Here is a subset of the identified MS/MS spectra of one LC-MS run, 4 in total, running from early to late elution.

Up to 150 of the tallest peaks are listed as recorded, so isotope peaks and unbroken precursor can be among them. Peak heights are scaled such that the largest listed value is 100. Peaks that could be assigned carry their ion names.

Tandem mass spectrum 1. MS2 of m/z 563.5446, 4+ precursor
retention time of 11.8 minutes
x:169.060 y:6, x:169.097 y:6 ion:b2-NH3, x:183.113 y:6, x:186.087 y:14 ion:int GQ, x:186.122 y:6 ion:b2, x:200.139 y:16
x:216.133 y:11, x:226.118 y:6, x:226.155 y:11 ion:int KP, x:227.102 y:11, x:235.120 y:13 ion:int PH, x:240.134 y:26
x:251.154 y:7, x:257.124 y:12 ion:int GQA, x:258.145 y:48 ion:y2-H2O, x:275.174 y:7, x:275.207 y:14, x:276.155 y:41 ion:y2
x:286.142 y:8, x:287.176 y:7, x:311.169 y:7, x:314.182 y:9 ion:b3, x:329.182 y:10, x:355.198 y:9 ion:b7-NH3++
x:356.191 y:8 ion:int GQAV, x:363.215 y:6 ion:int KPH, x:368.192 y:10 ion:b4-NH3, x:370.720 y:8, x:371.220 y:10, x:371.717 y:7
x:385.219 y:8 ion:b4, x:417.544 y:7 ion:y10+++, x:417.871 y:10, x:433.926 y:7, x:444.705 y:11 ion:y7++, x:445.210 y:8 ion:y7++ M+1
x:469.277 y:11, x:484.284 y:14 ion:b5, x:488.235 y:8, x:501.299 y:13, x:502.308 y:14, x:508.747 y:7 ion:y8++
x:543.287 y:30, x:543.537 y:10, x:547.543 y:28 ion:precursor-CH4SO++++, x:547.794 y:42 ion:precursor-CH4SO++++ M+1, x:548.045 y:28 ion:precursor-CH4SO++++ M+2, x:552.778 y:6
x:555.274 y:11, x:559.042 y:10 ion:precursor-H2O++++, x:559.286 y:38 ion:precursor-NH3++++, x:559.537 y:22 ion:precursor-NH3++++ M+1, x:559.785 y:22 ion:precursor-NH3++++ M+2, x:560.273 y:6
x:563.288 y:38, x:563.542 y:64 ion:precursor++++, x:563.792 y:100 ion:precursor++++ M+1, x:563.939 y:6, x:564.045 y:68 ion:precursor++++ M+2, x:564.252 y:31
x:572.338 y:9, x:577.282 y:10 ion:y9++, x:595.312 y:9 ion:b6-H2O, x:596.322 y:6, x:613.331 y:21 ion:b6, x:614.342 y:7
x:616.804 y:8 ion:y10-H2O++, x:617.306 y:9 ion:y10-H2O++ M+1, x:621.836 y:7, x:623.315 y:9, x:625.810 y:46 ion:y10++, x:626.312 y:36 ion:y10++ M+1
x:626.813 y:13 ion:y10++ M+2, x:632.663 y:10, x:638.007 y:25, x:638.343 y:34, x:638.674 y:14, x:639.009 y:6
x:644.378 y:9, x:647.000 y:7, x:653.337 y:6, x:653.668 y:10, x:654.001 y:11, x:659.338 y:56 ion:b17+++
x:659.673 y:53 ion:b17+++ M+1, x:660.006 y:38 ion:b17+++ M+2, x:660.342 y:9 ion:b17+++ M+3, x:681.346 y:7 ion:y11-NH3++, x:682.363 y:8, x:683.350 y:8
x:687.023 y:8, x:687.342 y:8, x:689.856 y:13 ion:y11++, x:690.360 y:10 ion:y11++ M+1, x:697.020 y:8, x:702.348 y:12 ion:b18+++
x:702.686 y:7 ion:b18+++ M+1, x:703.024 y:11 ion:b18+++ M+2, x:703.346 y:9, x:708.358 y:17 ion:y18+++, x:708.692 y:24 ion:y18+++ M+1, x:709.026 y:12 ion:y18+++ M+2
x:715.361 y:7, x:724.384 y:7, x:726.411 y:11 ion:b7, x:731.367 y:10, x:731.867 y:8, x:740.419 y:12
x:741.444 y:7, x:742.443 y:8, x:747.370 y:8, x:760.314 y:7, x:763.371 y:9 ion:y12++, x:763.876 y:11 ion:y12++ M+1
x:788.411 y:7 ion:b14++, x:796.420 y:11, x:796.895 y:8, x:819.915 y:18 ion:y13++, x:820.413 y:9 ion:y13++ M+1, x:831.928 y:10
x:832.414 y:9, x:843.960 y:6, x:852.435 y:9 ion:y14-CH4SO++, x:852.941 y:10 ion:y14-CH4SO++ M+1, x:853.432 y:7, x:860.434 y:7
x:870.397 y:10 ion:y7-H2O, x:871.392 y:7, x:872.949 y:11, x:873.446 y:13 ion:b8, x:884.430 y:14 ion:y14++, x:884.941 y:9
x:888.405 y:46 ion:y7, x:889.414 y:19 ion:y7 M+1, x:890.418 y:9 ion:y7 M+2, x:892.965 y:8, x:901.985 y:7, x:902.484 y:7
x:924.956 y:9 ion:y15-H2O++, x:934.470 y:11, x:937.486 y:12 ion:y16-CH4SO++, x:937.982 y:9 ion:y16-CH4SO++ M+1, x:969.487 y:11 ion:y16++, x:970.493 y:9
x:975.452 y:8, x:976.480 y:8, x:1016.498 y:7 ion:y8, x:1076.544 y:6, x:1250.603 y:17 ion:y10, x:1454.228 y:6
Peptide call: KGQAVELM(+15.99)KPHKPDREDEK
Match confidence: firm, 99%
Mass error: +2.9 ppm
Cleavages seen: 15 of 18
Species: Mus musculus
Neutral mass: 2250.149 Da

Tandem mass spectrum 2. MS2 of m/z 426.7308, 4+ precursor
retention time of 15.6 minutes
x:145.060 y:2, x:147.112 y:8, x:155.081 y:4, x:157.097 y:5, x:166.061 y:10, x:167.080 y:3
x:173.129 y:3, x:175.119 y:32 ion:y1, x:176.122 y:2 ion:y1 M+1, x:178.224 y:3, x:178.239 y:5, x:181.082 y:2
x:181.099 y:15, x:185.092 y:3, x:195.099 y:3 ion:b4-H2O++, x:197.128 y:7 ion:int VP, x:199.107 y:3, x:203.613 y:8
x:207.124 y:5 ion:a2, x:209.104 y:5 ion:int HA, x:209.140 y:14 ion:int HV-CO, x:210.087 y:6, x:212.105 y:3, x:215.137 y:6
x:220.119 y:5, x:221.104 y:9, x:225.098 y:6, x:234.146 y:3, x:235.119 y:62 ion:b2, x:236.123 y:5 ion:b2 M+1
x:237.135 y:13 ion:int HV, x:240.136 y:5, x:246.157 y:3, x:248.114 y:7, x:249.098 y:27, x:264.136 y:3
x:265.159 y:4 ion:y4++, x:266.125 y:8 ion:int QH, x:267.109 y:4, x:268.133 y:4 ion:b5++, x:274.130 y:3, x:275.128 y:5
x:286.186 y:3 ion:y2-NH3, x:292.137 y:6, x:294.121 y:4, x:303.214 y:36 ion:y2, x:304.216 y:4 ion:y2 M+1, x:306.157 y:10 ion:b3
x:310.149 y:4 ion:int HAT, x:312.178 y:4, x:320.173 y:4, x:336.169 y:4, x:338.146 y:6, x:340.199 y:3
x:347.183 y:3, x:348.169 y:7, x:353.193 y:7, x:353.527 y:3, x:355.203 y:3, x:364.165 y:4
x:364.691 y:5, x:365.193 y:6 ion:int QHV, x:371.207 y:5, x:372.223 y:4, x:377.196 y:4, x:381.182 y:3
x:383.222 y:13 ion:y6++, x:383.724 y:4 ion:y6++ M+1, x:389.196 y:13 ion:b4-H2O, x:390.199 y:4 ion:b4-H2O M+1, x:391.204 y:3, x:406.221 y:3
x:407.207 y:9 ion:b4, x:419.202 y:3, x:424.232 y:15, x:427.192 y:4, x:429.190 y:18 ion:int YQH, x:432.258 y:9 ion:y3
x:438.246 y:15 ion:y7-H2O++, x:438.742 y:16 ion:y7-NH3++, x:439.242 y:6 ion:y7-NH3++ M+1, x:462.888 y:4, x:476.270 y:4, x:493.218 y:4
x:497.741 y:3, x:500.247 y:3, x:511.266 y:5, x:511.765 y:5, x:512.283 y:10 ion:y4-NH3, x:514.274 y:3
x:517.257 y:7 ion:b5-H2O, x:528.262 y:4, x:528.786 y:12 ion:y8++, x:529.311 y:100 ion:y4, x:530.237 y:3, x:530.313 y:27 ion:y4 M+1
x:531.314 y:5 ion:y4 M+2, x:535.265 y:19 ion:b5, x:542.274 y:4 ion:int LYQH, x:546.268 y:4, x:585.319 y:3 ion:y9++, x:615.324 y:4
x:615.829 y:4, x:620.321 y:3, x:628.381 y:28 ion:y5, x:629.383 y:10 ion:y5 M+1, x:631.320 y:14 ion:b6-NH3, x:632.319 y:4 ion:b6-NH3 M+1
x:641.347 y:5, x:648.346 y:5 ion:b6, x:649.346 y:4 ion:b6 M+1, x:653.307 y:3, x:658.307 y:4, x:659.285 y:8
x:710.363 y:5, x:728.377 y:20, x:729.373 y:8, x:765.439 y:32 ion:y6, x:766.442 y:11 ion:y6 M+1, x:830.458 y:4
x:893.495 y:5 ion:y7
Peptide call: PHATQLYQHVPEKR
Match confidence: firm, 99%
Mass error: +2.2 ppm
Cleavages seen: 12 of 13
Species: Mus musculus
Neutral mass: 1702.894 Da

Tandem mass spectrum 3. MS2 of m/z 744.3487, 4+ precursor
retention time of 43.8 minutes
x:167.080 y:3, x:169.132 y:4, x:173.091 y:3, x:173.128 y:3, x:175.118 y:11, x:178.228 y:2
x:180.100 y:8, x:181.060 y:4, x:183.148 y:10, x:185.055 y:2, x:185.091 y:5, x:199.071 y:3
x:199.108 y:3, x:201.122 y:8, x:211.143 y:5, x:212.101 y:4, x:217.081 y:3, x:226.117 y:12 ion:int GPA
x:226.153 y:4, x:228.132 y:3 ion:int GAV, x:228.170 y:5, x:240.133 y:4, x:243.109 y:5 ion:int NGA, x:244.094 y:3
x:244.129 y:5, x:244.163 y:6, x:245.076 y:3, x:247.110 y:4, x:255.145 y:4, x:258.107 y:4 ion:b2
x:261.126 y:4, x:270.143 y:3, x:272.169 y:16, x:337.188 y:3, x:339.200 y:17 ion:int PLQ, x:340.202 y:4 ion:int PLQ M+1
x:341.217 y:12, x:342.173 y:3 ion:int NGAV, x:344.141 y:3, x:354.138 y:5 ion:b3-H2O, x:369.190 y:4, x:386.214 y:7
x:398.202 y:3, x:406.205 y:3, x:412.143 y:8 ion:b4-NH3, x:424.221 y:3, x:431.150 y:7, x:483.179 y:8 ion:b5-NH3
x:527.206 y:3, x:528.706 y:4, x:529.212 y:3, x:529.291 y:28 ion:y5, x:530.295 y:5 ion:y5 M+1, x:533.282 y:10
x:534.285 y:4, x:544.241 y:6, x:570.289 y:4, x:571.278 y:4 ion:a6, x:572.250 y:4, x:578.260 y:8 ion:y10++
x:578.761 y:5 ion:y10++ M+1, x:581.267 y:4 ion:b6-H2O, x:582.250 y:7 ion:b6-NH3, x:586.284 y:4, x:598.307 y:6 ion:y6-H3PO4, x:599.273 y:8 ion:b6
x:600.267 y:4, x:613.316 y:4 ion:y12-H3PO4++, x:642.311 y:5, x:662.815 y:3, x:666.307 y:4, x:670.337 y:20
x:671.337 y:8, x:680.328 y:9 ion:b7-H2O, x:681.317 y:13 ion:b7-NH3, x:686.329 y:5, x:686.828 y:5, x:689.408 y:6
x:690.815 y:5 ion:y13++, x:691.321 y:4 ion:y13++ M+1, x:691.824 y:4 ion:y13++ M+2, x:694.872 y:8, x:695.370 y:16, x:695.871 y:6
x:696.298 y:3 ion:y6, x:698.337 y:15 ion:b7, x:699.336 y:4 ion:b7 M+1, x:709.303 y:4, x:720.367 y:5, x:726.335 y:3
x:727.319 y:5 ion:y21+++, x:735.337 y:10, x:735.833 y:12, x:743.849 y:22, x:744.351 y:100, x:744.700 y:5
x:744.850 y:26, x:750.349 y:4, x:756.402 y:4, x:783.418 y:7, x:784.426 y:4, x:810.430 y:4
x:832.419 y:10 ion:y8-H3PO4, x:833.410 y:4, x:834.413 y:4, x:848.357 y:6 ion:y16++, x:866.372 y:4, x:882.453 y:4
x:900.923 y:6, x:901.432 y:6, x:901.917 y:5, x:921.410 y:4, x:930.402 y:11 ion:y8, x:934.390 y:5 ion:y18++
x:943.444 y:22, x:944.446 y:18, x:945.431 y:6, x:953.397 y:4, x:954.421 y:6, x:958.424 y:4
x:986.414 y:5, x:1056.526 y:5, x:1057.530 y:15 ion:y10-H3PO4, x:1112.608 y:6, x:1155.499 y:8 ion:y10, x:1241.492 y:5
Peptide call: QENGAVVPLQAGDGEEGPAPQPHS(+79.97)PPSTK
Match confidence: good, 85%
Mass error: +5.1 ppm
Cleavages seen: 11 of 28
Species: Mus musculus
Neutral mass: 2973.366 Da
Likely co-fragmented peptide: DSNNLC(+57.02)LHFNPR, 2+, precursor 743.85. Ions: y1 175.12, y2 272.17, y3 386.21, b4 431.15, y4 533.28, y5 670.34, y6 783.42, y7 943.44, y8 1056.53

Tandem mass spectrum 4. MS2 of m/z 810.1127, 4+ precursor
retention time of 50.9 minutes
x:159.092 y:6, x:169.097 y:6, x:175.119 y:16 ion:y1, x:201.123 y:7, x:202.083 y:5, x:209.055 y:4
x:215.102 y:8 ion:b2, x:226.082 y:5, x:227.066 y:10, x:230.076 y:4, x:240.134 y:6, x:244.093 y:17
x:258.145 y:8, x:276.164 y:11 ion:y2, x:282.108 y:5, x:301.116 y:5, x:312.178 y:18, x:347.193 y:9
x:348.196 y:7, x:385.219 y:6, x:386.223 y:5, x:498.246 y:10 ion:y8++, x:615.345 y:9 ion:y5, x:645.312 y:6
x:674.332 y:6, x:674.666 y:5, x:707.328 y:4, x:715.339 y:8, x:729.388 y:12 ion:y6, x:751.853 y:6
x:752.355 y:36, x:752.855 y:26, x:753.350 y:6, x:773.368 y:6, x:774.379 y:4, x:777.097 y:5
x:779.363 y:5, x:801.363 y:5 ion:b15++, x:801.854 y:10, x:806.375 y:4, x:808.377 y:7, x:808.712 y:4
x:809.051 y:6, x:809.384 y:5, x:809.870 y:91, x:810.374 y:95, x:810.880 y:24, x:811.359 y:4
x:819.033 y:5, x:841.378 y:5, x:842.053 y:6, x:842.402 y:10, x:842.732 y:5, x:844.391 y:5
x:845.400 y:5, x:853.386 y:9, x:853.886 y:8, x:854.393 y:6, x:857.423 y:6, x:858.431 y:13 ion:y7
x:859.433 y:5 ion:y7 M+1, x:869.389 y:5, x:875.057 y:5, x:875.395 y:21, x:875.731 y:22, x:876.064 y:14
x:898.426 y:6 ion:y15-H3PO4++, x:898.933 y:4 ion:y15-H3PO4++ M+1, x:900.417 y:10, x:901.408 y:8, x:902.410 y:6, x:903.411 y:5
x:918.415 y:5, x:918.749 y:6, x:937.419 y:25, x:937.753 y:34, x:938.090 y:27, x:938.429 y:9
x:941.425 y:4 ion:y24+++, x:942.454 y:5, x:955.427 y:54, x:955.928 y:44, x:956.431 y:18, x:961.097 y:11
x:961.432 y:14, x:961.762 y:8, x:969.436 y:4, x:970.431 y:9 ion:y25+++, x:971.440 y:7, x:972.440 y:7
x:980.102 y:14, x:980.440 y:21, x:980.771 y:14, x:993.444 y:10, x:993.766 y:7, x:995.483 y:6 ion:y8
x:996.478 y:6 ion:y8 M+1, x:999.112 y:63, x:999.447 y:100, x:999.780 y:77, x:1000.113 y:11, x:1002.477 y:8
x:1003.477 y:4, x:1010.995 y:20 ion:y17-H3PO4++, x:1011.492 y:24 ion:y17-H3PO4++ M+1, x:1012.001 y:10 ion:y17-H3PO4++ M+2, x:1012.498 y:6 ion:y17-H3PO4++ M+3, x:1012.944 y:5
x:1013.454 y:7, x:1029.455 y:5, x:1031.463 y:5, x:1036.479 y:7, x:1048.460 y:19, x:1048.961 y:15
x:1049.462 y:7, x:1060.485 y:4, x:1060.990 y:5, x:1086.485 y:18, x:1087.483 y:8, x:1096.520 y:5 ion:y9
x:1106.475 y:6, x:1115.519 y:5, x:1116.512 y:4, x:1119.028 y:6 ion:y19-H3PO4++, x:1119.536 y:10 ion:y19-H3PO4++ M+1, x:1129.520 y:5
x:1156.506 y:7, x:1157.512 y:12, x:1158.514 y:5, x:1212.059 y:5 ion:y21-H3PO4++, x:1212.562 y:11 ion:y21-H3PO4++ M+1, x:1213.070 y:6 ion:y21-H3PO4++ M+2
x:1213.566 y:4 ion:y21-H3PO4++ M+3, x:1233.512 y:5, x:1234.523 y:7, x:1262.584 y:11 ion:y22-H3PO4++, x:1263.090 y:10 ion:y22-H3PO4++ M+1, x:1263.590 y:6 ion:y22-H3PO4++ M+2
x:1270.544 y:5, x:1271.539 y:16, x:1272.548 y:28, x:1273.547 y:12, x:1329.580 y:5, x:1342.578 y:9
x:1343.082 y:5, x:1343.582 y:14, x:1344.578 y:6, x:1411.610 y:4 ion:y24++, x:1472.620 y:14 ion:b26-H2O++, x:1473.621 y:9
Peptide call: VDNSSLTGESEPQTRS(+79.97)PEFTHENPLETR
Match confidence: good, 85%
Other possibilities: VDNSSLTGESEPQT(+79.97)RSPEFTHENPLETR (speculative, 10%)
Same sequence; the site is what is uncertain.
Mass error: -1.3 ppm
Cleavages seen: 11 of 27
Species: Mus musculus
Neutral mass: 3236.422 Da

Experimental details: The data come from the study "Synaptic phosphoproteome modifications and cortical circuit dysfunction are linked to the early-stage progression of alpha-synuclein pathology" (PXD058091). The sample was sourced from Mus musculus. Cortex homogenized in ammonium bicarbonate with inhibitors, acetone precipitated, reduced/alkylated (iodoethanol), barocycler trypsin digestion, C18 desalting, PolyMAC phosphopeptide enrichment; nanoLC C18 160-min gradient, Orbitrap Fusion Lumos DDA HCD. Conditions of this sample: strain: C57; material: sensorimotor cortex homogenate; treatment: alpha-synuclein preformed fibrils; time: 3 months post-injection; extract: phosphopeptide enrichment (PolyMAC). Protease for the digest: trypsin. Note that the data were acquired on Orbitrap Fusion Lumos with HCD fragmentation.